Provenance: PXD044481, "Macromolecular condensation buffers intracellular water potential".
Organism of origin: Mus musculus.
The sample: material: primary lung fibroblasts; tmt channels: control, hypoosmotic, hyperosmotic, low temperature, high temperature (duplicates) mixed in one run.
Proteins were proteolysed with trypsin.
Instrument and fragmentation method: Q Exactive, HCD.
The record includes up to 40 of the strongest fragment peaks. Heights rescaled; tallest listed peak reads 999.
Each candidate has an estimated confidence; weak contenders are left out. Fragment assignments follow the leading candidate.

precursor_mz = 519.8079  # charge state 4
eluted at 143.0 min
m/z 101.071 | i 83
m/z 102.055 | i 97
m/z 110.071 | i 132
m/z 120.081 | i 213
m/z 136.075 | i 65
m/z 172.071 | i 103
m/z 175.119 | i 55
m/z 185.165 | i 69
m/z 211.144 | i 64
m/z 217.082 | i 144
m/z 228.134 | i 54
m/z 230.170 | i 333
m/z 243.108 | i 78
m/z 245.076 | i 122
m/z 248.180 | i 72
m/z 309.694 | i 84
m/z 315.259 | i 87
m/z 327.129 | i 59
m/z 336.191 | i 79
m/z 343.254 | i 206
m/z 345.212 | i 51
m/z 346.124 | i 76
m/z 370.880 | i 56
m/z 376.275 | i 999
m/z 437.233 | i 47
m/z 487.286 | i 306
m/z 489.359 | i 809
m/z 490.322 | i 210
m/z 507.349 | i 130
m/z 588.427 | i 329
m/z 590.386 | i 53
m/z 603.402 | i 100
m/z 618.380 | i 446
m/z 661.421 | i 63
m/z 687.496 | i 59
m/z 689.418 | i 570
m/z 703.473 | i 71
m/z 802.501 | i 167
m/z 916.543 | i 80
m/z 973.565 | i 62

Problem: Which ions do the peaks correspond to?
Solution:
376.275: y(1)
489.359: y(2)
689.418: b(4)
618.380: b(3)
230.170: tag ion
588.427: y(3)
120.081: imm. F
490.322: b(2)
343.254: b(1)
802.501: b(5)
217.082: internal TD
245.076: internal DE
172.071: internal NG
102.055: imm. E
315.259: a(1)
101.071: imm. Q
916.543: b(6)
243.108: internal NGA
346.124: internal TDE
661.421: a(4)
973.565: b(7)
687.496: y(4)
228.134: internal LN
590.386: a(3)

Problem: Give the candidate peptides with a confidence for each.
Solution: (tmt)-IFQALNGATDEVVLK(tmt) (0.99)

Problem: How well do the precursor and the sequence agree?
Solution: Theory gives m/z 519.8081; the error is then -0.4 ppm.

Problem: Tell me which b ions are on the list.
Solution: b1, b2, b3, b4, b5, b6 and b7.

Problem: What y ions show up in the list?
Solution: y1, y2, y3 and y4.